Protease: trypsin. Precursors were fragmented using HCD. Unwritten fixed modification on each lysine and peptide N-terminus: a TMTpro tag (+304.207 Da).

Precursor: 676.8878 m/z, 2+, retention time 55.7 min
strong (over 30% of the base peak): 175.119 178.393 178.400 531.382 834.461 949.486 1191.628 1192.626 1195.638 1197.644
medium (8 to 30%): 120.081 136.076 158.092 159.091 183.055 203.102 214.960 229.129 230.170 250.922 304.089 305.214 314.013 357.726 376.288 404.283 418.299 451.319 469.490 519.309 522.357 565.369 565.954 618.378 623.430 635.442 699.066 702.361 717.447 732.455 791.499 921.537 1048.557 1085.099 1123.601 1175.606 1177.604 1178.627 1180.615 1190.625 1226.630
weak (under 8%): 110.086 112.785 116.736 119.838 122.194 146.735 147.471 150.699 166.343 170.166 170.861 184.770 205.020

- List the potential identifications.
  VDVVFGWAR [99%]

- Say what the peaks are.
  120.081 imm F, 158.092 y1-17, 159.091 imm W, 175.119 y1, 229.129 y2-17, 305.214 intact tag, 376.288 a1, 404.283 b1, 519.309 b2, 618.378 b3, 717.447 b4, 834.461 y7, 921.537 b6, 949.486 y8

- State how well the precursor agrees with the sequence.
  We calculate m/z 676.8859, so the error is +2.8 ppm.